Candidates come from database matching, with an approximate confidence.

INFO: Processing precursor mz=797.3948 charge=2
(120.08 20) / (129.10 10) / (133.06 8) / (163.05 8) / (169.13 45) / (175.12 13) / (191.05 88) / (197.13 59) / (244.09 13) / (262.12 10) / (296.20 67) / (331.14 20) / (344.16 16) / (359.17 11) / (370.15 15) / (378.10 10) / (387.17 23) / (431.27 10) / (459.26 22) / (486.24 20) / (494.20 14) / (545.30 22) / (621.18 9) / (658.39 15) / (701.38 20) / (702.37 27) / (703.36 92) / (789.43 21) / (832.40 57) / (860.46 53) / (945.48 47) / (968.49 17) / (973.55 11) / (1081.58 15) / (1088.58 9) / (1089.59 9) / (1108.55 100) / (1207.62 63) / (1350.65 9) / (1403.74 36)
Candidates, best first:
#1 [Carbamyl]-M[Oxidation]PVVYLEPC[Carbamidomethyl]AVTR [99%]
PTMs: carbamylation on the N-terminus, oxidation on M1 and carbamidomethylation on C9
Formula: C69H112N18O21S2
Calculated mass: 1592.7691 Da
Mass error: +3.7 ppm
Bond coverage: 7 of 12
Protein: MAX gene-associated protein (MGA, Q8IWI9)
Protein positions: 466-478
Protein's organism: Homo sapiens
Order not fixed by the main ion series: P2-V3, P8-T12
Peak annotations:
ion	m/z
a1	163.05
internal PV-CO	169.13
y1	175.12
b1	191.05
internal PV	197.13
internal PVV	296.20
a3	359.17
b3	387.17
internal PVVY	459.26
b4	486.24
internal PVVYLE	701.38
y12^2+	702.37
y6	703.36
y7	832.40
y8	945.48
y9	1108.55
y10	1207.62
y12	1403.74

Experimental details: This sample is of Homo sapiens origin. Experimental condition: strain: U2OS; treatment: hydroxyurea; time: 2 h; extract: His10-SUMO-2 conjugate purification (denaturing). Proteolytic enzyme: trypsin. These are HCD spectra.